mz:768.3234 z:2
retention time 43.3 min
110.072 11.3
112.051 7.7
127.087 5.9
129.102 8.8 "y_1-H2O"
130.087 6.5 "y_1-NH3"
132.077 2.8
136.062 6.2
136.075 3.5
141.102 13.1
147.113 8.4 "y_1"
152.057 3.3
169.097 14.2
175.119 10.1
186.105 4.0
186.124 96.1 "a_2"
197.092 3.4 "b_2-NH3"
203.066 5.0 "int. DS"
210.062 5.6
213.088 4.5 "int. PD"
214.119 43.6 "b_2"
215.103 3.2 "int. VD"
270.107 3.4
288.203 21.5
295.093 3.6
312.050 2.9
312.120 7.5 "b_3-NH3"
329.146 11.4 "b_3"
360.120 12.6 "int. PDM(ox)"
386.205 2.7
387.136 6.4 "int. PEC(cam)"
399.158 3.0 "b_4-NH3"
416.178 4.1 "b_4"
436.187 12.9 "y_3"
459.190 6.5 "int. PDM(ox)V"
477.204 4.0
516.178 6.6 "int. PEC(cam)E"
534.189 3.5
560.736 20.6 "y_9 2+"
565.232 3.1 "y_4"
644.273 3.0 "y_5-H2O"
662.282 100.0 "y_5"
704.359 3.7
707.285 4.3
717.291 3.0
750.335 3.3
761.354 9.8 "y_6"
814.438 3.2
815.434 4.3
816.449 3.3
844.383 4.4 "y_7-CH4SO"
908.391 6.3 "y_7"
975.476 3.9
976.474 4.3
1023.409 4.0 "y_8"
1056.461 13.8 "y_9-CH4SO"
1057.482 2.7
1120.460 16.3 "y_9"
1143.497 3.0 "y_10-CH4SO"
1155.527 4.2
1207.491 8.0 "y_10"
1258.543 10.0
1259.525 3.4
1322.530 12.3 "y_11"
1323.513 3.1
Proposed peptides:
  NVDSPDM(ox)VPEC(cam)EK - 99%
Elemental formula: C61H98N16O26S2
Calculated mass: 1534.6280 Da
Precursor error: +2.8 ppm
Share of listed intensity explained: 71%
Organism: Caenorhabditis elegans
Residues whose order the peaks leave open: N1-V2, C11-E12

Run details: The study's record names Caenorhabditis elegans and Homo sapiens. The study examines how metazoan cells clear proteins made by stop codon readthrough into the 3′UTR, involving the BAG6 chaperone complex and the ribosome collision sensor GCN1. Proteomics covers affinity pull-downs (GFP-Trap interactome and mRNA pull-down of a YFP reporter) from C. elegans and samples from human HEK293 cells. Digestion: trypsin. Instrument and fragmentation method: Q Exactive HF, HCD.